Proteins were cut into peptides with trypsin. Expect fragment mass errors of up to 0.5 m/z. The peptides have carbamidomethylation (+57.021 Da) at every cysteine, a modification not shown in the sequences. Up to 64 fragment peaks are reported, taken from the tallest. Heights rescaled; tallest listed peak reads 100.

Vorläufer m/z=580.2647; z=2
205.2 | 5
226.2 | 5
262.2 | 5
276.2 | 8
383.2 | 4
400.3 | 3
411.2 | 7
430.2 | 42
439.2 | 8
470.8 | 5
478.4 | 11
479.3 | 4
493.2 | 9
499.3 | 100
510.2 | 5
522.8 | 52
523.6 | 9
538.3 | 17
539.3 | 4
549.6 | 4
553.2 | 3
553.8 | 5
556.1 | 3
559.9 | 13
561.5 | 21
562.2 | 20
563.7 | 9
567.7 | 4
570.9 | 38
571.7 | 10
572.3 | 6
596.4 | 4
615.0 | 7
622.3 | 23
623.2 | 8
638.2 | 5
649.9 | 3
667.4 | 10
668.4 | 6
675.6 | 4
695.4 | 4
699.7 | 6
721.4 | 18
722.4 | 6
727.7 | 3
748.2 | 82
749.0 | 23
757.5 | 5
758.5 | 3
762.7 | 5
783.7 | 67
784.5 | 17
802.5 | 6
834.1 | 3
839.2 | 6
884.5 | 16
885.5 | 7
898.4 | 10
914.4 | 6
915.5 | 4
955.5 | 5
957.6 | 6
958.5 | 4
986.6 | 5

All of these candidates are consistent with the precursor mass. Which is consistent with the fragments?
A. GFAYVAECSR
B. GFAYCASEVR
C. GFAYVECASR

C: GFAYVECASR.

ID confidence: very strong
Peak annotations: 570.9 [prec-H2O++]; 622.3 [y5]; 721.4 [y6]; 538.3 [b5]; 884.5 [y7]; 478.4 [y8++]; 667.4 [b6]; 898.4 [b8]; 493.2 [y4]; 276.2 [b3]; 623.2 [y5 isotope]; 439.2 [b4]; 885.5 [y7 isotope]; 411.2 [a4]; 722.4 [y6 isotope]; 205.2 [b2]; 262.2 [y2]; 955.5 [y8]; 539.3 [b5 isotope]